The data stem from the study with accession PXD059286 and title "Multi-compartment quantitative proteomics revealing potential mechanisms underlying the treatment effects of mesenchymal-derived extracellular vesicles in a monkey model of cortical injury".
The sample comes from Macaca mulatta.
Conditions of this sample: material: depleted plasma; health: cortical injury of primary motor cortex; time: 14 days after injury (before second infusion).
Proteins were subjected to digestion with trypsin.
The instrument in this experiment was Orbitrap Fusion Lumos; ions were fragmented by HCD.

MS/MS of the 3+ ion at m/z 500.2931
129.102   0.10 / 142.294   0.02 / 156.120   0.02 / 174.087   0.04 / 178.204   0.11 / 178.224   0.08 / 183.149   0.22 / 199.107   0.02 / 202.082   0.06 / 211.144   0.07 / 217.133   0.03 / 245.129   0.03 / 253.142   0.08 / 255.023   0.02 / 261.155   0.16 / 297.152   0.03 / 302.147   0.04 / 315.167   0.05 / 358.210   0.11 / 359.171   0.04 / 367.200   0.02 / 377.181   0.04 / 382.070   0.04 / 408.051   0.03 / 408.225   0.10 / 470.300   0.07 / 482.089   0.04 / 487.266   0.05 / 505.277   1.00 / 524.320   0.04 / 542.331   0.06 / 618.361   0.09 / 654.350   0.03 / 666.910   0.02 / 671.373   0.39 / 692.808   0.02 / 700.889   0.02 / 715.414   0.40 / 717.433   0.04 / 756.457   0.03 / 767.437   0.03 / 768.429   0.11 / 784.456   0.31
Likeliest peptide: NSLKVEIPLPFGGK
P(correct): 0.99
PTMs: none
Precursor mass error: +1.3 ppm
Share of listed intensity explained: 83%
Bonds covered: 9 of 13
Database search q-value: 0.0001
Observed mass: 1497.857 Da
Residues the ladder does not order: N1-S2, K4-V5, G12-K14
Marked peaks: 261.155 -> y3, 408.225 -> y4, 505.277 -> y5, 253.142 -> y5^2, 618.361 -> y6, 715.414 -> y7, 358.210 -> y7^2, 202.082 -> b2, 315.167 -> b3, 542.331 -> b5, 671.373 -> b6, 784.456 -> b7, 129.102 -> y1-18, 297.152 -> b3-18, 524.320 -> b5-18, 654.350 -> b6-17, 767.437 -> b7-17, 174.087 -> a2, 756.457 -> a7, 183.149 -> int. IP-28, 211.144 -> int. IP, 217.133 -> int. PF-28, 245.129 -> int. PF, 359.171 -> int. PFGG, 470.300 -> int. LKVE